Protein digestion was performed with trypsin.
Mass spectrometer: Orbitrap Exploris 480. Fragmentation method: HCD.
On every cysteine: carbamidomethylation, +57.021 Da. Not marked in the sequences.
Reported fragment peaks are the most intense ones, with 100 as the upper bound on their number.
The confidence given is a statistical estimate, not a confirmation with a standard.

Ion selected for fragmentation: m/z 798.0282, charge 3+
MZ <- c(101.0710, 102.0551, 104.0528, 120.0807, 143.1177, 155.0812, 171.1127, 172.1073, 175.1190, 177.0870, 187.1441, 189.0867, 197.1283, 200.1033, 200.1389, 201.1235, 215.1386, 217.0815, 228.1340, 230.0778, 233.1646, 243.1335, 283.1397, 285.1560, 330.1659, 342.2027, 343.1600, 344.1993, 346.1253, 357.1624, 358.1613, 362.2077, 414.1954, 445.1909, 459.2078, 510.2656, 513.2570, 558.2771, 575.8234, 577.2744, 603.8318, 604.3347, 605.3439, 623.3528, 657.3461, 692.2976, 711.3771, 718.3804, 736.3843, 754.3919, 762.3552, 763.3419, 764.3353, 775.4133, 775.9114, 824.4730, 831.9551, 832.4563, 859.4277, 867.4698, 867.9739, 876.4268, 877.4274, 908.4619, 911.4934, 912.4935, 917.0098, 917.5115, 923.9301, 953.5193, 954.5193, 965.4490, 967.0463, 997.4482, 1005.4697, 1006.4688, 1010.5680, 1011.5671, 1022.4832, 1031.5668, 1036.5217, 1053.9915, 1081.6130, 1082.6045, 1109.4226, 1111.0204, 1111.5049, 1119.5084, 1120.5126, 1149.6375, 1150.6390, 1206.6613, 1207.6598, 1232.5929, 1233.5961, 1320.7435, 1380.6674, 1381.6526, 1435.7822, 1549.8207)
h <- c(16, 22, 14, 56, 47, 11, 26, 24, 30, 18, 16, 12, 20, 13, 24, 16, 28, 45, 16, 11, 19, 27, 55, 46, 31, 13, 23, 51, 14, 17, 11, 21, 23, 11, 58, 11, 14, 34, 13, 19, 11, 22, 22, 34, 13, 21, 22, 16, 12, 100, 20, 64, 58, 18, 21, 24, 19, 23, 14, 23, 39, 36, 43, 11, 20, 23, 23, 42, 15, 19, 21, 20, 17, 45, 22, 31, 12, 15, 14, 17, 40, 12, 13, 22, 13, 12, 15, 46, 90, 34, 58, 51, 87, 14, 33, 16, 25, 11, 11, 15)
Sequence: HAISTIMPGQPMQMFESEEAAS
Conf.: 90%
Modified residues: none
Molecular formula: C101H158N26O35S3
Calculated monoisotopic mass: 2391.0545 Da
Bond coverage: 7 of 21
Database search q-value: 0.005
Observed mass: 2391.063 Da
Stretches of unproven order: H1-T5, P8-G9, P11-M14, F15-A20, A21-S22
Matched peaks: 754.3919 b7 | 120.0807 Imm-F | 1036.5217 b10 | 558.2771 b11-H2O^2 | 623.3528 b6 | 605.3439 b6-H2O | 102.0551 Imm-E | 762.3552 b14^2 | 177.0870 y2 | 101.0710 Imm-Q | 104.0528 Imm-M | 736.3843 b7-H2O | 510.2656 b5 | 908.4619 b9
Likely interfering peptide: ITFINEIADLCER [z=2] - 175.1190 y1 | 215.1386 b2 | 362.2077 b3 | 577.2744 y4 | 692.2976 y5 | 718.3804 b6 | 763.3419 y6 | 876.4268 y7 | 1005.4697 y8 | 1119.5084 y9 | 1232.5929 y10